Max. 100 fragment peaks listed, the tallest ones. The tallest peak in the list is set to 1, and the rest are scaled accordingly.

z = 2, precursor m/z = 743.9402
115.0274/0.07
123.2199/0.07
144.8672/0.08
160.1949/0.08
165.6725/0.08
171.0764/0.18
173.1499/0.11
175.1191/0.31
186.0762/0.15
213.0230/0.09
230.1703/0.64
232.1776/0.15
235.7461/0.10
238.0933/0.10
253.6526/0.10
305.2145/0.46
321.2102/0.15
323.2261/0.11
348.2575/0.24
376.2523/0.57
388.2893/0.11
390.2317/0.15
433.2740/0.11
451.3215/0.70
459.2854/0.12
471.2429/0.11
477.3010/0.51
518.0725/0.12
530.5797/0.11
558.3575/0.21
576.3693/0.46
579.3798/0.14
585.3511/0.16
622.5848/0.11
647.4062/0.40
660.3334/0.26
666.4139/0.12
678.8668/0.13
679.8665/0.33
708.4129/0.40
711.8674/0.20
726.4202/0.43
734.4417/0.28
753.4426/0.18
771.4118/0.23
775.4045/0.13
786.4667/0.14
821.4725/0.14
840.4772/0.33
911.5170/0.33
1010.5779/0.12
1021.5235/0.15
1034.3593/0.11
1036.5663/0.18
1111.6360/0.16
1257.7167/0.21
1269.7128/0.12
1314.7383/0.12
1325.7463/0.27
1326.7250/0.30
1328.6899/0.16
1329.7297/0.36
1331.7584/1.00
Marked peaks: 305.21 [cleaved tag], 348.26 [a1], 376.25 [b1], 451.32 [y1], 459.29 [b2-H2O], 477.30 [b2], 558.36 [b3-H2O], 576.37 [b3], 579.38 [y2], 647.41 [b4], 666.41 [y3], 734.44 [b5], 753.44 [y4], 821.47 [b6], 840.48 [y5], 911.52 [y6], 1010.58 [y7], 1036.57 [b8], 1111.64 [y8]
Peptide candidates:
  [+304.2071]-ATVASSSQK[+304.2071] (prob. 0.99)
PTMs: a TMTpro tag on the N-terminus and a TMTpro tag on K9
Formula: C51[13C]14H113N13[15N]4O21
Mass error: +0.7 ppm
Cleavages seen: 8 of 8
Species: Mus musculus
Measured neutral mass: 1485.866 Da

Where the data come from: The sample material stems from Mus musculus. Recorded for this sample: strain: C57BL/6J; genotype: wild type; mixed in run: ages 6, 15, 24 and 30 months. Digestion protease: trypsin. Acquired on Orbitrap Fusion Lumos.